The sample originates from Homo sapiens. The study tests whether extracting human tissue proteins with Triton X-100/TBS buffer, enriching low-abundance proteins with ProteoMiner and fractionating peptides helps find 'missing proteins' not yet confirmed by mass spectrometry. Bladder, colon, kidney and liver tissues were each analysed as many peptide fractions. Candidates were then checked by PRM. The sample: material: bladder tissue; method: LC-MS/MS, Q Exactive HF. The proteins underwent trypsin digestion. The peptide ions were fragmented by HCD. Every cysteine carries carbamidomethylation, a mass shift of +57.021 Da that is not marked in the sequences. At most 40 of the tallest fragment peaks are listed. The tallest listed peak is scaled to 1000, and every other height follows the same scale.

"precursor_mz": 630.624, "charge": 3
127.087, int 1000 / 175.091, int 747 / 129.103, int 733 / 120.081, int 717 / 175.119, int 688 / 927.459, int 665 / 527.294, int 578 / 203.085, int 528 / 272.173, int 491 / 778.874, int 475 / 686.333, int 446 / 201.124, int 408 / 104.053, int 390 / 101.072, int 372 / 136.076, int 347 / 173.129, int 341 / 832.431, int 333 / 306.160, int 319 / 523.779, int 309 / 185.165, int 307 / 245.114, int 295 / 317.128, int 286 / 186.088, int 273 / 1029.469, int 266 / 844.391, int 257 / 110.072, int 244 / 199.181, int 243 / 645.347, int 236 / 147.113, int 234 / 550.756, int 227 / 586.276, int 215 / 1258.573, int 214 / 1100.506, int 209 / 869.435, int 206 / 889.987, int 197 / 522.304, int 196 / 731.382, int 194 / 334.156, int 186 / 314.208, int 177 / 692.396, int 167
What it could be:
* AMMGQLSAACSHSHFVR (prob. 0.99)
Mods: only the fixed ones
Formula: C78H124N26O23S3
Intensity explained: 53%
Bond coverage: 10 of 16
Protein match: Codanin-1 (CDAN1, Q8IWY9)
Protein positions: 487-503
Protein's organism: Homo sapiens
Precursor neutral mass: 1888.850 Da
Order not shown by the fragments: A1-M2, G4-Q5, S11-H12, S13-V16
Fragment ions:
127.087, int 1000 [unknown] / 175.091, int 747 [a2] / 129.103, int 733 [unknown] / 120.081, int 717 [F immonium] / 175.119, int 688 [y1] / 927.459, int 665 [unknown] / 527.294, int 578 [unknown] / 203.085, int 528 [b2] / 272.173, int 491 [unknown] / 778.874, int 475 [y14²⁺] / 686.333, int 446 [y12²⁺] / 201.124, int 408 [internal LS] / 104.053, int 390 [M immonium] / 101.072, int 372 [Q immonium] / 136.076, int 347 [unknown] / 173.129, int 341 [internal LS-CO] / 832.431, int 333 [unknown] / 306.160, int 319 [unknown] / 523.779, int 309 [unknown] / 185.165, int 307 [unknown] / 245.114, int 295 [unknown] / 317.128, int 286 [internal MGQ] / 186.088, int 273 [internal GQ] / 1029.469, int 266 [y8] / 844.391, int 257 [y15²⁺] / 110.072, int 244 [H immonium] / 199.181, int 243 [unknown] / 645.347, int 236 [y5] / 147.113, int 234 [unknown] / 550.756, int 227 [y9²⁺] / 586.276, int 215 [y10²⁺] / 1258.573, int 214 [y11] / 1100.506, int 209 [y9] / 869.435, int 206 [y7] / 889.987, int 197 [unknown] / 522.304, int 196 [unknown] / 731.382, int 194 [unknown] / 334.156, int 186 [unknown] / 314.208, int 177 [unknown] / 692.396, int 167 [unknown]